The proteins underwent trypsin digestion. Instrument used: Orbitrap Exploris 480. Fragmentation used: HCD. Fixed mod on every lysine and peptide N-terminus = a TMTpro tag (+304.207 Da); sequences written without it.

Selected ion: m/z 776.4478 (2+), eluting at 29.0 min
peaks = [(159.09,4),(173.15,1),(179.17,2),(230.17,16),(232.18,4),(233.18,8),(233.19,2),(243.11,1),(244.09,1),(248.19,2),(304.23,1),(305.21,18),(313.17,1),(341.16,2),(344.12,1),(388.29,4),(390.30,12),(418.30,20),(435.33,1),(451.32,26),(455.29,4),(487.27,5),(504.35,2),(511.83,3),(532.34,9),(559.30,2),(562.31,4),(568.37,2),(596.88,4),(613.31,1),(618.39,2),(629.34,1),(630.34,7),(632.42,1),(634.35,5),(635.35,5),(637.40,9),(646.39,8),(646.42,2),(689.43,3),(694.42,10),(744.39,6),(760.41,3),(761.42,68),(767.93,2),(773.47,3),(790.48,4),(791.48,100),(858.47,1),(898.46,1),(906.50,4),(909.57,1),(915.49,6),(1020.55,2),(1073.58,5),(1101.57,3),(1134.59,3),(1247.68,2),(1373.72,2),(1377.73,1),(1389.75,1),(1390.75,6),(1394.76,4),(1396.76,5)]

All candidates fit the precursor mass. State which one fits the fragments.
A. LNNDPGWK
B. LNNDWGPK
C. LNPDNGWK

The answer is A, LNNDPGWK. Match counts for b and y ions: 14 for A, 10 for B and 10 for C.

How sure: confident
Peaks accounted for:
* 159.09 = W immonium
* 305.21 = cleaved tag
* 341.16 = internal PGW
* 344.12 = internal NND
* 390.30 = a1
* 418.30 = b1
* 451.32 = y1
* 504.35 = a2
* 532.34 = b2
* 618.39 = a3
* 637.40 = y2
* 646.39 = b3
* 694.42 = y3
* 744.39 = b4-NH3
* 761.42 = b4
* 767.93 = precursor-NH3²⁺
* 773.47 = y4-H2O
* 791.48 = y4
* 858.47 = b5
* 898.46 = b6-NH3
* 906.50 = y5
* 915.49 = b6
* 1020.55 = y6
* 1073.58 = a7
* 1101.57 = b7
* 1134.59 = y7